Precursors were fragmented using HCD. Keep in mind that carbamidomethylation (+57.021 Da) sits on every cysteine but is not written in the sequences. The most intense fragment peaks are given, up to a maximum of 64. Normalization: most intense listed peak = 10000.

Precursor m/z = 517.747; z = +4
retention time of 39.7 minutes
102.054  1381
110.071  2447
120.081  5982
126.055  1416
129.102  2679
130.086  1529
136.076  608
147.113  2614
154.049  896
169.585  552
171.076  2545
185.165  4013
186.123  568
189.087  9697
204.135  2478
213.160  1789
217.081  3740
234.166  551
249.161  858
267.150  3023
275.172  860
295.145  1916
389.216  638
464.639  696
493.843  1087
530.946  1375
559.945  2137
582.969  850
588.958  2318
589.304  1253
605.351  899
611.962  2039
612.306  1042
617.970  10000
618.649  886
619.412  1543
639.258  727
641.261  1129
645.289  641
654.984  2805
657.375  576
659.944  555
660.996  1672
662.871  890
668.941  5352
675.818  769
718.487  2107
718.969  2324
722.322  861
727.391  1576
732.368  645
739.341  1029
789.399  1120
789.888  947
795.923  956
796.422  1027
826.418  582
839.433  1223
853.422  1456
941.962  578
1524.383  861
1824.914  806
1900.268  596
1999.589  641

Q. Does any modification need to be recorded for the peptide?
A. No, there is none to report.

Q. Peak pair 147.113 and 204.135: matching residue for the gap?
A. The spacing comes out at 57.022. That corresponds to glycine (G), residue mass 57.021.

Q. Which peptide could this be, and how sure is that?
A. SESSSHEDYIRQFLNAGK, 99%

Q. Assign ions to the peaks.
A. y(16)+++ = 617.97, a(2) = 189.09, immonium F = 120.08, b(2) = 217.08, y(1)-H2O = 129.10, y(1) = 147.11, y(2) = 204.14, immonium H = 110.07, y(15)+++ = 588.96, y(14)+++ = 559.95, y(17)+++ = 661.00, y(1)-NH3 = 130.09, immonium E = 102.05, y(13)+++ = 530.95, y(14)++ = 839.43, y(10)++ = 605.35, y(3) = 275.17, y(4) = 389.22, immonium Y = 136.08, y(2)-H2O = 186.12

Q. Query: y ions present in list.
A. y1, y2, y3, y4, y10, y13, y14, y15, y16 and y17.